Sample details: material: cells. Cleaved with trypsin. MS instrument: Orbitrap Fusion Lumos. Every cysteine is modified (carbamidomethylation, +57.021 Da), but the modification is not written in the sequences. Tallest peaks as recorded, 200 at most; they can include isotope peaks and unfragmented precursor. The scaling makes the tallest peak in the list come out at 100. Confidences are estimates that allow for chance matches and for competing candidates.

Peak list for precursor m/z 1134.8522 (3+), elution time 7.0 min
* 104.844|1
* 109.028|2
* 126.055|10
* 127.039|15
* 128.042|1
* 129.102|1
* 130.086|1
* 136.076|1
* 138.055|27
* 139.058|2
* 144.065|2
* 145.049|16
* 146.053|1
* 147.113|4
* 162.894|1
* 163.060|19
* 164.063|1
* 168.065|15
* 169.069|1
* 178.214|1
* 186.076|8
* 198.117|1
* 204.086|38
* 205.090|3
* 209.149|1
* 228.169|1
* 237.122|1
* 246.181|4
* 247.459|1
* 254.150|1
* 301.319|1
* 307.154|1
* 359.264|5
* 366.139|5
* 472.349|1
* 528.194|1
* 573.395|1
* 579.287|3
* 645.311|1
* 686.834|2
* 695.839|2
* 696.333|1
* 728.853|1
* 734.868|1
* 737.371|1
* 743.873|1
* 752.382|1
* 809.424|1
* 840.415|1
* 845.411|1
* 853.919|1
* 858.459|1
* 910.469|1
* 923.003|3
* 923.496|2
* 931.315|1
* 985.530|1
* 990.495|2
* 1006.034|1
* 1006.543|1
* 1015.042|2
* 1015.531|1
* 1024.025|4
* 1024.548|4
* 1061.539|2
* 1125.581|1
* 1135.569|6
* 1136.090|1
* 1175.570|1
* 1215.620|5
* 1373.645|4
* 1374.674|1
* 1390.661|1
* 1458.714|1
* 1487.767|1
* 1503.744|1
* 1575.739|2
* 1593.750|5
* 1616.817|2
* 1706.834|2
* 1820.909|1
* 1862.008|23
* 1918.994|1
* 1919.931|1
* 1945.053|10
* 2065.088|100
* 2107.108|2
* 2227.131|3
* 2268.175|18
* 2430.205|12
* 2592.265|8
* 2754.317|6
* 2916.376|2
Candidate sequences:
1. YTGTRPSNLAN[+1540.5285]NTILVK (90%)
Mass error: +0.1 ppm | Intensity explained: 69% | Backbone bonds with an ion: 8 of 16 | Neutral mass: 3401.535 Da | Residues whose order the peaks leave open: Y1-R5, P6-L9
Fragment annotation:
ion	m/z
Y1+	2065.088
HexNAc	204.086
HexNAc fragment	138.055
Y0+	1862.008
Y2+	2268.175
HexNAc-2H2O	168.065
Y3+	2430.205
HexNAc-H2O	186.076
Y4+	2592.265
Y5+	2754.317
Y3++	1215.620
HexHexNAc	366.139
y3+	359.264
b13-NH3+	1373.645
y2+	246.181
y1+	147.113
b5+	579.287
HexNAc M+1	205.090
b10+	1061.539
b13-H2O++	686.834
b9+	990.495
b13++	695.839
HexNAc fragment	144.065
HexNAc fragment M+1	139.058
b15+	1616.817
Hex2HexNAc	528.194
y1-H2O+	129.102
b14+	1503.744
y1-NH3+	130.086
y4+	472.349
b12++	645.311
HexNAc-2H2O M+1	169.069
y2-H2O+	228.169